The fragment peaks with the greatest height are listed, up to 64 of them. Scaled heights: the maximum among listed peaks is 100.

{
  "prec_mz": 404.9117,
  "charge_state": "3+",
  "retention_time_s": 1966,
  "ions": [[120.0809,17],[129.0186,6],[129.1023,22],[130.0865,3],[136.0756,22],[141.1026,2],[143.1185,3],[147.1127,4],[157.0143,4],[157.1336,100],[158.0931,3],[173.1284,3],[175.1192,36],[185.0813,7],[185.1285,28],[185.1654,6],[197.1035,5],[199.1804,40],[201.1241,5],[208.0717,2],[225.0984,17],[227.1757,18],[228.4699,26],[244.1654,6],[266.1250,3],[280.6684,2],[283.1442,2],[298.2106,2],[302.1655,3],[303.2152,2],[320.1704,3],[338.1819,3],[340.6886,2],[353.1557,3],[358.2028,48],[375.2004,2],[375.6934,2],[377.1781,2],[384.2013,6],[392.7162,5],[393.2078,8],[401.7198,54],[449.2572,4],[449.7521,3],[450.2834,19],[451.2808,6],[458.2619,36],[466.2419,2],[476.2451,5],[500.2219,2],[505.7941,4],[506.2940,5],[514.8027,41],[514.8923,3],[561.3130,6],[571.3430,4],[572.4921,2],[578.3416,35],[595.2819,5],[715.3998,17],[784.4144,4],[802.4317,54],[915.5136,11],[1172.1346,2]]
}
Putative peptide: ALLLSHQFKR (prob. 0.99)
Precursor mass error: -0.5 ppm; Intensity explained: 80%; Source protein: Transmembrane protein 201 (TMEM201, Q5SNT2); Location: 184-193
Ion assignments: 120.0809 = Imm-F; 157.1336 = a(2); 158.0931 = y(1)-NH3; 173.1284 = internal-LS-CO; 175.1192 = y(1); 185.1285 = b(2); 197.1035 = internal-SH-CO; 199.1804 = internal-LL-CO; 201.1241 = internal-LS; 225.0984 = internal-SH; 227.1757 = internal-LL; 266.1250 = internal-HQ; 298.2106 = b(3); 303.2152 = y(2); 320.1704 = internal-LSH-H2O; 338.1819 = internal-LSH; 353.1557 = internal-SHQ; 358.2028 = y(5)^2+; 392.7162 = y(6)-H2O^2+; 393.2078 = y(6)-NH3^2+; 401.7198 = y(6)^2+; 449.2572 = y(7)-H2O^2+; 449.7521 = y(7)-NH3^2+; 450.2834 = y(3); 458.2619 = y(7)^2+; 466.2419 = internal-LSHQ; 500.2219 = internal-SHQF; 505.7941 = y(8)-H2O^2+; 506.2940 = y(8)-NH3^2+; 514.8027 = y(8)^2+; 561.3130 = y(4)-NH3; 571.3430 = y(9)^2+; 578.3416 = y(4); 715.3998 = y(5); 784.4144 = y(6)-H2O; 802.4317 = y(6); 915.5136 = y(7)

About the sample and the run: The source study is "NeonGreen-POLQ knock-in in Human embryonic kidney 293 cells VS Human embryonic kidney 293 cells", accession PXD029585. The analysed material came from Homo sapiens. Conditions of this sample: strain: HEK-293T; material: nuclear extract; extract: mNeonGreen-Trap immunoprecipitation. Protein digestion was performed with trypsin. The measurements used Orbitrap Exploris 480 as the mass spectrometer and HCD for fragmentation.